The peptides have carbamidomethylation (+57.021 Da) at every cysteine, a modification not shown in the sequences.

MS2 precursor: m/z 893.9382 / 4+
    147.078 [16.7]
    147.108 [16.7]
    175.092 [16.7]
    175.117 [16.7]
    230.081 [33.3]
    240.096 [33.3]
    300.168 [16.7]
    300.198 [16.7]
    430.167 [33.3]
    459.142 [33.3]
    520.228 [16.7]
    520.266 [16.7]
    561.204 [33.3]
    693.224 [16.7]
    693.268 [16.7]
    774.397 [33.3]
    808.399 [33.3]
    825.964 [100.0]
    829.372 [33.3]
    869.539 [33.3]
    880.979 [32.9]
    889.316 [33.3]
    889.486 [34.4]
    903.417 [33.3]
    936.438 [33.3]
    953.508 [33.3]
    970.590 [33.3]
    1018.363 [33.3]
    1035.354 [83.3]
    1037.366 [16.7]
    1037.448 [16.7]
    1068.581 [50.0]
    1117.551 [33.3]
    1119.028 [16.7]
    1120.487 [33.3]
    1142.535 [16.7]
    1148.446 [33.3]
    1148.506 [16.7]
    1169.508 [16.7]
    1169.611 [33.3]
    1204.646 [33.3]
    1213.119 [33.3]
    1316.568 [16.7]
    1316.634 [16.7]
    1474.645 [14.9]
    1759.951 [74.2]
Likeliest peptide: NDNDFWNEISTTETQQPVFTVHQAPAWLKR
Estimated probability: 90%
Elemental formula: C160H234N44O50
Monoisotopic mass: 3571.7120 Da
Error: +3.3 ppm
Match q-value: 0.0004
Neutral mass: 3571.724 Da
Residues whose order the peaks leave open: N1-D2, N3-D4, F5-E8, E13-T14, Q16-K29
Peak assignments:
- 175.12: y(1)
- 230.08: b(2)
- 430.17: int WNE
- 459.14: b(4)
- 880.98: y(15)-NH3^2
- 889.32: b(7)-NH3
- 889.49: y(15)^2
- 953.51: y(16)^2
- 1018.36: b(8)-NH3
- 1035.35: b(8)
- 1068.58: y(18)^2
- 1148.45: b(9)
- 1169.61: y(20)^2
- 1213.12: y(21)^2
- 1759.95: y(15)-H2O

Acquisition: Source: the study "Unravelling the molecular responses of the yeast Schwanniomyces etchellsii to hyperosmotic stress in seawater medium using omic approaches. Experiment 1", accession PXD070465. The sample: organism: Schwanniomyces etchellsii; strain: CECT 11406; material: yeast cells. Peptides were produced with trypsin as the protease. Instrument of acquisition: TripleTOF 6600+.